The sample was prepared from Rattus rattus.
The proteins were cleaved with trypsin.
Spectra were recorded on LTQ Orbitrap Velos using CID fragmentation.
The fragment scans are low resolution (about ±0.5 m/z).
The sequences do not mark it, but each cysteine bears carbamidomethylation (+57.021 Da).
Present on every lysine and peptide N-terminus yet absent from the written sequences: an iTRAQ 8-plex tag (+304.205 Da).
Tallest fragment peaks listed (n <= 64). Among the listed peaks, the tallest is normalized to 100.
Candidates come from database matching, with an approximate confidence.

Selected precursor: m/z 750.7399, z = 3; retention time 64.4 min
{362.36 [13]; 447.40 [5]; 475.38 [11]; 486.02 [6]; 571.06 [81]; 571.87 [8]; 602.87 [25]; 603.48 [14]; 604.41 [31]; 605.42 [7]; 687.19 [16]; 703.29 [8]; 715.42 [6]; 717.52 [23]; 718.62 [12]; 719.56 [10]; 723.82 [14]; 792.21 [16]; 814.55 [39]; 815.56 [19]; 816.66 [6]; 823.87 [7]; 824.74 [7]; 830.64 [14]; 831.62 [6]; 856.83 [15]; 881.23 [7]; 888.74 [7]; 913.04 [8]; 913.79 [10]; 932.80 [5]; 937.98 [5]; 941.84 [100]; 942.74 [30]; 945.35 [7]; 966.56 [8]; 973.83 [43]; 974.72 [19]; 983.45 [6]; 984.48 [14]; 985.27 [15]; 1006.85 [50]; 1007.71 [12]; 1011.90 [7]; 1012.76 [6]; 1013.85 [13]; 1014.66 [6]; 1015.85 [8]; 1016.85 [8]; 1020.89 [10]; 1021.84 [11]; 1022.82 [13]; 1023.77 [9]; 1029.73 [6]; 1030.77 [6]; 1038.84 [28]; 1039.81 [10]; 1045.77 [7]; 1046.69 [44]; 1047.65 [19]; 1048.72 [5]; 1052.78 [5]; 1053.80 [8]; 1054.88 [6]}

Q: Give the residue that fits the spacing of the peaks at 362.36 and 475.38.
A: Gap of 113.02 observed, consistent with residue mass 113.08 for leucine or isoleucine (L/I).

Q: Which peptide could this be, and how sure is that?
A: GLEILTDM(ox)SRPVQLSDR [99%]

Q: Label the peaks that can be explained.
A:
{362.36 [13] b1; 447.40 [5] a2; 475.38 [11] b2; 486.02 [6] y8++; 571.06 [81] n/a; 571.87 [8] n/a; 602.87 [25] y10++; 603.48 [14] n/a; 604.41 [31] b3; 605.42 [7] b3 13C; 687.19 [16] n/a; 703.29 [8] n/a; 715.42 [6] n/a; 717.52 [23] y6 or b4; 718.62 [12] n/a; 719.56 [10] n/a; 723.82 [14] n/a; 792.21 [16] n/a; 814.55 [39] y7; 815.56 [19] y7 13C; 816.66 [6] n/a; 823.87 [7] n/a; 824.74 [7] n/a; 830.64 [14] b5; 831.62 [6] b5 13C; 856.83 [15] n/a; 881.23 [7] b13++; 888.74 [7] y15++; 913.04 [8] n/a; 913.79 [10] n/a; 932.80 [5] n/a; 937.98 [5] n/a; 941.84 [100] n/a; 942.74 [30] n/a; 945.35 [7] n/a; 966.56 [8] n/a; 973.83 [43] n/a; 974.72 [19] n/a; 983.45 [6] n/a; 984.48 [14] n/a; 985.27 [15] n/a; 1006.85 [50] n/a; 1007.71 [12] n/a; 1011.90 [7] n/a; 1012.76 [6] n/a; 1013.85 [13] n/a; 1014.66 [6] n/a; 1015.85 [8] n/a; 1016.85 [8] n/a; 1020.89 [10] n/a; 1021.84 [11] n/a; 1022.82 [13] n/a; 1023.77 [9] n/a; 1029.73 [6] n/a; 1030.77 [6] n/a; 1038.84 [28] b16++; 1039.81 [10] n/a; 1045.77 [7] n/a; 1046.69 [44] b7; 1047.65 [19] b7 13C; 1048.72 [5] n/a; 1052.78 [5] n/a; 1053.80 [8] n/a; 1054.88 [6] n/a}

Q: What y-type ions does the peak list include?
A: y7, y8, y10 and y15.